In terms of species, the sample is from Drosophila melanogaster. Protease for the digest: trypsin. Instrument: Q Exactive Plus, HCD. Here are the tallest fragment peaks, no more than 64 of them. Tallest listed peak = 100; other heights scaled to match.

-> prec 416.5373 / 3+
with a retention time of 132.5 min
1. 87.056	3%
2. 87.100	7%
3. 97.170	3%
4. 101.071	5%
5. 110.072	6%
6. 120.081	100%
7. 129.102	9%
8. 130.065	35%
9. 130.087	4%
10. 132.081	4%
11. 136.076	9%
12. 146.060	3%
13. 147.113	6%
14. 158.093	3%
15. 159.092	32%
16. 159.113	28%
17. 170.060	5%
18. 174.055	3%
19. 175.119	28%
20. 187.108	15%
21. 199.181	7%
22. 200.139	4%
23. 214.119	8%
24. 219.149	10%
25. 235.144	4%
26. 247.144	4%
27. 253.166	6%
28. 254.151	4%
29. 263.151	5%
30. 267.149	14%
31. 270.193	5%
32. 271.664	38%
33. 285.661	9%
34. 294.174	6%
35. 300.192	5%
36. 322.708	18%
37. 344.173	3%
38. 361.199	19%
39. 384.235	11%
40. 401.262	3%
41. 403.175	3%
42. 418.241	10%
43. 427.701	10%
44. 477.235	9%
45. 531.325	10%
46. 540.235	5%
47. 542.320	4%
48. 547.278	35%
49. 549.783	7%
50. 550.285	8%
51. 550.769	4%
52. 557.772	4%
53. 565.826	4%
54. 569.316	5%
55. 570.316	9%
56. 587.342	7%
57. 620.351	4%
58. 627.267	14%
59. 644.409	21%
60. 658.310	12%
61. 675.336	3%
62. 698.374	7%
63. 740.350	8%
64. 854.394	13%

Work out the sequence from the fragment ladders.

The precursor at m/z 416.5373 with charge 3+ has a neutral mass of 1246.590 Da.

y series from the C-terminal end, starting value H2O + H+ (19.018):
y1 175.119: +156.101 = R
y2 403.175: +228.056 = C(+125.05)
y3 540.235: +137.060 = H
y4 627.267: +87.032 = S
y5 740.350: +113.083 = L/I
y6 854.394: +114.044 = N
From the last y ion to the intact peptide (MH+): 393.20 = an unresolved gap

Result: [393.20 Da]NLSHC[+125.0477]R, incomplete where a mass is shown. L is written for L/I.

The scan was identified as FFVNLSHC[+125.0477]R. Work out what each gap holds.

- FFV: calculated 393.205, observed 393.20
Calculated mass 1246.592 Da; observed 1246.590 Da.

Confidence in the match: secure, 99%
Peaks accounted for: 120.081 is imm F | 175.119 is y(1) | 627.267 is y(4) | 267.149 is a(2) | 854.394 is y(6) | 427.701 is y(6)²⁺ | 477.235 is y(7)²⁺ | 740.350 is y(5) | 110.072 is imm H | 540.235 is y(3) | 550.769 is y(8)²⁺ | 158.093 is y(1)-NH3 | 87.056 is imm N | 403.175 is y(2)